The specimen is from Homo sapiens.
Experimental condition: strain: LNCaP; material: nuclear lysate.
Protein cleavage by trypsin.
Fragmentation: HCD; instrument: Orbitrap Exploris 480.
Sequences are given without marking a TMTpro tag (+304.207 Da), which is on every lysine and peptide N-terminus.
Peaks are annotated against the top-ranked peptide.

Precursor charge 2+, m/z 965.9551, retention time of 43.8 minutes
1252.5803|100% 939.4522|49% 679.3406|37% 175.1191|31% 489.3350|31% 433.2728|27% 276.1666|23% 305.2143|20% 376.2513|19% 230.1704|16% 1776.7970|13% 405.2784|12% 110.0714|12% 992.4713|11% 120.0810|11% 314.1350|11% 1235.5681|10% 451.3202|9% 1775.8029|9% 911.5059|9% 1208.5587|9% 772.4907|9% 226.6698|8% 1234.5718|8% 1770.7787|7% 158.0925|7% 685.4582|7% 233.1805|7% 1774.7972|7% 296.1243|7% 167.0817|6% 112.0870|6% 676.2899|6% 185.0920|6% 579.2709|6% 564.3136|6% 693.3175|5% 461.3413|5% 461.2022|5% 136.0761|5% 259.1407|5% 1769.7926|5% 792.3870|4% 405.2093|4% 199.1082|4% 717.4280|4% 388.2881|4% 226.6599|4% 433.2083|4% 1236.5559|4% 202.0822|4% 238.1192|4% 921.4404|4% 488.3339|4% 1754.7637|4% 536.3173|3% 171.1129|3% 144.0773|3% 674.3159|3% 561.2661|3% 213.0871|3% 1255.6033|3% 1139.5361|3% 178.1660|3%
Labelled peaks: 175.1191: y1; 276.1666: y2; 405.2093: y3; 579.2709: y5; 693.3175: y6; 792.3870: y7; 939.4522: y8; 1252.5803: y11; 433.2728: b1; 564.3136: b2; 679.3406: b3; 992.4713: b6; 1139.5361: b7; 158.0925: y1-NH3; 259.1407: y2-NH3; 561.2661: y5-H2O; 676.2899: y6-NH3; 921.4404: y8-H2O; 1234.5718: y11-H2O; 405.2784: a1; 536.3173: a2; 171.1129: int PT-CO; 185.0920: int DP-CO; 199.1082: int PT; 202.0822: int NS; 213.0871: int DP; 296.1243: int DPT-H2O; 314.1350: int DPT; 461.2022: int PTDF; 674.3159: int PTDFVN; 112.0870: imm(R-NH3); 120.0810: imm(F); 305.2143: whole tag; 1235.5681: y11-H2O iso1
Peptide call: QMDPTDFVNSSETR
Assignment confidence: near certain
Modifications: only the fixed ones | Chemical formula: C74[13C]7H128N20[15N]2O30S | Theoretical neutral mass: 1929.9063 Da | Share of listed intensity explained: 66% | Cleavages seen: 10 of 13 | Protein: CLIP-associating protein 1 (CLASP1, Q7Z460) | Residues: 1008-1021 | Neutral mass: 1929.896 Da